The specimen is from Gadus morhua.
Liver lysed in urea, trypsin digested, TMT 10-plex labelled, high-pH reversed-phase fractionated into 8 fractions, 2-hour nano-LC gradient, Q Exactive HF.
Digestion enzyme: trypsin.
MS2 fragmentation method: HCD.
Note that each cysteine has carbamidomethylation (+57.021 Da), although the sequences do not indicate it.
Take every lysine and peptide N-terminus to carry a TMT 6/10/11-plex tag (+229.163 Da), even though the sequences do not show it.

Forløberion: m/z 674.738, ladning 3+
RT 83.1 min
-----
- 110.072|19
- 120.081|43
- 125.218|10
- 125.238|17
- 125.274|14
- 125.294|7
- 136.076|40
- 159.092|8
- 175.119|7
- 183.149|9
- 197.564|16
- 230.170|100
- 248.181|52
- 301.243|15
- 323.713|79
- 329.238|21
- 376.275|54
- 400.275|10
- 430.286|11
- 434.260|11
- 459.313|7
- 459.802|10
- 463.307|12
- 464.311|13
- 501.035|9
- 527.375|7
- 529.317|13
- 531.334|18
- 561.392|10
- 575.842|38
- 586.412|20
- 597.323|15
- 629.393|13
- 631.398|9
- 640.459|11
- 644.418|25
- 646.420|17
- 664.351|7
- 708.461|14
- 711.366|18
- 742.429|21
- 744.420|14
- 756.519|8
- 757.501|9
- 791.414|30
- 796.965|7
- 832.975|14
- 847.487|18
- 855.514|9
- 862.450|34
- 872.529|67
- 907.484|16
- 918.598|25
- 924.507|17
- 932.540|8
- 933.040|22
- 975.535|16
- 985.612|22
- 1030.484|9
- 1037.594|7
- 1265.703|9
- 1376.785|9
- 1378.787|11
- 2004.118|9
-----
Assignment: VTTLLDLIYDGGRK, probability 0.99
Modifications: only the fixed ones
Theoretical neutral mass: 2021.1927 Da
Intensity explained: 51%
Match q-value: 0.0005
Annotation: 230.170 = whole tag | 323.713 = y4(2+) | 872.529 = b6 | 376.275 = y1 | 136.076 = imm. Y | 575.842 = y8(2+) | 644.418 = b4 | 985.612 = b7 | 329.238 = b1 | 531.334 = b3 | 847.487 = y13(2+) | 646.420 = y4 | 924.507 = y6 | 907.484 = y6-NH3 | 301.243 = a1 | 744.420 = y5-NH3 | 629.393 = y4-NH3 | 1378.787 = y10 | 430.286 = b2 | 757.501 = b5 | 1376.785 = b10 | 1265.703 = y9 | 796.965 = y12(2+) | 1037.594 = y7